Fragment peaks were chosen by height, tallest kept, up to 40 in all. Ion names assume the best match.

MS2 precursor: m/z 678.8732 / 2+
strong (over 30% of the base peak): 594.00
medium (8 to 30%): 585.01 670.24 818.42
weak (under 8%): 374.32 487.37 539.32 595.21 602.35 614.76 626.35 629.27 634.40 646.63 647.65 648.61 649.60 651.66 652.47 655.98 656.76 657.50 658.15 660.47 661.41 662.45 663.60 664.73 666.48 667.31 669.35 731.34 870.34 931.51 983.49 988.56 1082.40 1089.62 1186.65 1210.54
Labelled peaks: 594.00 is y11^2 | 818.42 is y7 | 585.01 is y11-18^2 | 539.32 is b6 | 1186.65 is y11 | 629.27 is y12^2 | 988.56 is y9 | 731.34 is y6 | 1210.54 is b12 | 983.49 is b10 | 487.37 is y4 | 626.35 is b7 | 602.35 is y5
Peptide call: VAPTGISEDIVQK (confidence 0.99)
Mods: none
Elemental formula: C59H101N15O21
Monoisotopic mass: 1355.7296 Da
Mass error: +1.6 ppm
Matched intensity: 65%
Bond coverage: 9 of 12
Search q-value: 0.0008
Neutral mass: 1355.732 Da
Order not shown by the fragments: P3-T4, G5-I6, V11-Q12

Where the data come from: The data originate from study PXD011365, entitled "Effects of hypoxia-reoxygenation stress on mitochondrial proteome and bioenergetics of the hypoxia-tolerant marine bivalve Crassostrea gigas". Organism: Magallana gigas. The digesting enzyme was trypsin. Dissociation method: CID. Fragment masses are of low resolution, good to about 0.5 m/z.